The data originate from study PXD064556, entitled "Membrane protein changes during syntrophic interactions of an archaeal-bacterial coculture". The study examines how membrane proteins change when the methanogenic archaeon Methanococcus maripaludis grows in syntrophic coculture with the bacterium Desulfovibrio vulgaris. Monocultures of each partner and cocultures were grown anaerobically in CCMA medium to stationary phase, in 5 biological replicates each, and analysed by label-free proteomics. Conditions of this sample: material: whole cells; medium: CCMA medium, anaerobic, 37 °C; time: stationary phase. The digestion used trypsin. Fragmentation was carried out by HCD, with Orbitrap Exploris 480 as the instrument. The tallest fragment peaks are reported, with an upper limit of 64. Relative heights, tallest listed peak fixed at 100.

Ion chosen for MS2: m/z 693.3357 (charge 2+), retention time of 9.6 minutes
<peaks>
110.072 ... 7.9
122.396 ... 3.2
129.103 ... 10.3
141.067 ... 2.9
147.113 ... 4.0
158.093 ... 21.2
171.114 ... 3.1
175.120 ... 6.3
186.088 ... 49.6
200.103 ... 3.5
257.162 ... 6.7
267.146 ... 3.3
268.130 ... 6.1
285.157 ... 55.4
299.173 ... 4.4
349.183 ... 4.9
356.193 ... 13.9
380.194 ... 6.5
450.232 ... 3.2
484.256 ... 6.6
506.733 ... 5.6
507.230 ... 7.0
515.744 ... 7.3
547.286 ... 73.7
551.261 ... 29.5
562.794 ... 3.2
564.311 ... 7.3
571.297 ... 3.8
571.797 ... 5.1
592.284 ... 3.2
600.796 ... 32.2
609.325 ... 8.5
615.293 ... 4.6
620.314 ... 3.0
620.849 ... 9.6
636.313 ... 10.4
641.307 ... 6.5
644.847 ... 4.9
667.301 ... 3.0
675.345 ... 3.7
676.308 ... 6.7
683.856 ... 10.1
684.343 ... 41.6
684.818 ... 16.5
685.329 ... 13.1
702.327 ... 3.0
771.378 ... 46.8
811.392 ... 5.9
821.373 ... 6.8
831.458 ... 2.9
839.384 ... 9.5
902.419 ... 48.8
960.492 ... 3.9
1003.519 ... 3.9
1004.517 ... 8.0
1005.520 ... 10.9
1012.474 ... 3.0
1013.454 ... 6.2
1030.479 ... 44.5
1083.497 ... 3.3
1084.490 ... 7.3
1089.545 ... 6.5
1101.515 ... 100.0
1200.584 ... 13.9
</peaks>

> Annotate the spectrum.
175.12: y1+ +R
349.18: y3+ +SS
450.23: y4+ +T
547.29: y5+ +P
684.34: y6+ +H
771.38: y7+ +S
902.42: y8+ +M
1030.48: y9+ +Q
515.74: y9++
1101.52: y10+ +A
551.26: y10++
1200.58: y11+ +V
600.80: y11++
636.31: y12++ +A
186.09: b2+ +NA
285.16: b3+ +V
356.19: b4+ +A
484.26: b5+ +Q
615.29: b6+ +M
702.33: b7+ +S
839.38: b8+ +H
1012.47: y9-H2O+
1013.45: y9-NH3+
506.73: y9-H2O++
507.23: y9-NH3++
1083.50: y10-H2O+
1084.49: y10-NH3+
592.28: y11-NH3++
267.15: b3-H2O+
268.13: b3-NH3+
821.37: b8-H2O+
158.09: a2+
257.16: a3+
811.39: a8+
684.82: parent-NH3++
171.11: int. AV
200.10: int. AQ
299.17: int. VAQ
110.07: imm H

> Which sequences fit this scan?
NAVAQMSHPTSSR, 0.99

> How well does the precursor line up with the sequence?
Computed m/z 693.3331, giving +3.7 ppm error.